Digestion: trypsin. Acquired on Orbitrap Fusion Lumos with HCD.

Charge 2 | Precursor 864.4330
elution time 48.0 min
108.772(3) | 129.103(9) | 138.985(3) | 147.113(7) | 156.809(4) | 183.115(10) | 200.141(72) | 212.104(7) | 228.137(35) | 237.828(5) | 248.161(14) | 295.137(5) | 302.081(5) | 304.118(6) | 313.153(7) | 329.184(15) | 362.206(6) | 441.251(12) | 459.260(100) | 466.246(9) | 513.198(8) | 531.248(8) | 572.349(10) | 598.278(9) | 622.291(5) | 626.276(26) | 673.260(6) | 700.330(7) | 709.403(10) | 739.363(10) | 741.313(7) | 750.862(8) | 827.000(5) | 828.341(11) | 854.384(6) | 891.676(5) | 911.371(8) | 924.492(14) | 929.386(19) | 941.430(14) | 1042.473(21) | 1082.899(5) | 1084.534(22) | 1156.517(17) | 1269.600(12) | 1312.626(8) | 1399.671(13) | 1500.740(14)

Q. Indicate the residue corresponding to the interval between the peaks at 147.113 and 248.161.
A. The gap is 101.048, which matches threonine (T), residue mass 101.048.

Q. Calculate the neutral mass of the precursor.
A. 1726.851 Da, i.e. (m/z − 1.00728) × 2.

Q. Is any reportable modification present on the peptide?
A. Yes, specifically carbamidomethylation on C7.

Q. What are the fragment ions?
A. 147.113 y1 +K, 248.161 y2 +T, 362.206 y3 +N, 459.260 y4 +P, 572.349 y5 +I, 709.403 y6 +H, 924.492 y9 +GGT, 1084.534 y10 +C[Carbamidomethyl], 1312.626 y12 +DL, 1399.671 y13 +S, 700.330 y13^2, 1500.740 y14 +T, 750.862 y14^2, 228.137 b2 +NI, 329.184 b3 +T, 531.248 b5 +SD, 1156.517 b11, 1269.600 b12 +I, 129.103 y1-18, 441.251 y4-18, 200.141 a2, 212.104 int. PN, 304.118 int. TSD, 313.153 int. PNT

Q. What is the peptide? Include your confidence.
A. NITSDLC[Carbamidomethyl]GGTHIPNTK
Reliability: almost certain
Close rivals: none close

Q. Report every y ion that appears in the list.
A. y1, y2, y3, y4, y5, y6, y9, y10, y12, y13 and y14.

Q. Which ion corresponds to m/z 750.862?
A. Identity of m/z 750.862: y14^2 - the last 14 residues (TSDLCGGTHIPNTK), charge 2+.

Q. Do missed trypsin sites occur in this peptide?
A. No site was missed.

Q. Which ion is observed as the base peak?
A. The ion y4 gives the peak at m/z 459.260; it corresponds to the last 4 residues (PNTK), charge 1+.